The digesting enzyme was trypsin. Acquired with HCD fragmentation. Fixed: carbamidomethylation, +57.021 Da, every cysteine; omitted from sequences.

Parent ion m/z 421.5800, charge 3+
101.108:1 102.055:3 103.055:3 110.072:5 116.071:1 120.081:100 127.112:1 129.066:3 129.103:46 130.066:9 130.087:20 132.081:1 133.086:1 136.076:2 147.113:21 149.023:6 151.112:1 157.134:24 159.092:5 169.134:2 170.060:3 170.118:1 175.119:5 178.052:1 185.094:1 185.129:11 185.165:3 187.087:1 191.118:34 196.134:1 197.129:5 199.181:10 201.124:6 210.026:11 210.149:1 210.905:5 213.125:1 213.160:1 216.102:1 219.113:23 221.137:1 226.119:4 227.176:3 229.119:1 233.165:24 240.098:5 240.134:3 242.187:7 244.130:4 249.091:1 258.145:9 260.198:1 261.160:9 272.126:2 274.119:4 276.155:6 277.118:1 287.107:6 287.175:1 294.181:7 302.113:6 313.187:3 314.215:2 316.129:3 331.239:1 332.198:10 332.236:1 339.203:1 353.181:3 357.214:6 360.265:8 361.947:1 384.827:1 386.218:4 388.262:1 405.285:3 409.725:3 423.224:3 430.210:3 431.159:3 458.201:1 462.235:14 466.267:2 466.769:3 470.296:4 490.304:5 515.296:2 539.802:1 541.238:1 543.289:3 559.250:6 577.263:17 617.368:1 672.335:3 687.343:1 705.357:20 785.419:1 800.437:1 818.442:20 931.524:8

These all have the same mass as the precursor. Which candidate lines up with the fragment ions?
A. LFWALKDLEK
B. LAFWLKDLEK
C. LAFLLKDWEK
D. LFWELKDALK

LAFLLKDWEK, option C.

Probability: 0.90
Fragment annotation: 101.108 -> K immonium | 102.055 -> E immonium | 120.081 -> F immonium | 129.103 -> y1-H2O | 130.087 -> y1-NH3 | 147.113 -> y1 | 157.134 -> a2 | 159.092 -> W immonium | 185.129 -> b2 | 191.118 -> AF-CO internal | 199.181 -> LL-CO internal | 219.113 -> AF internal | 227.176 -> LL internal | 233.165 -> FL-CO internal | 242.187 -> LK internal | 244.130 -> KD internal | 258.145 -> y2-H2O | 261.160 -> FL internal | 274.119 -> DW-CO internal | 276.155 -> y2 | 302.113 -> DW internal | 316.129 -> WE internal | 332.198 -> b3 | 353.181 -> y5++ | 357.214 -> LKD internal | 409.725 -> y6++ | 430.210 -> KDW internal | 431.159 -> DWE internal | 462.235 -> y3 | 466.267 -> y7++ | 470.296 -> LLKD internal | 539.802 -> y8++ | 543.289 -> LKDW internal | 559.250 -> y4-H2O | 577.263 -> y4 | 687.343 -> y5-H2O | 705.357 -> y5 | 800.437 -> y6-H2O | 818.442 -> y6 | 931.524 -> y7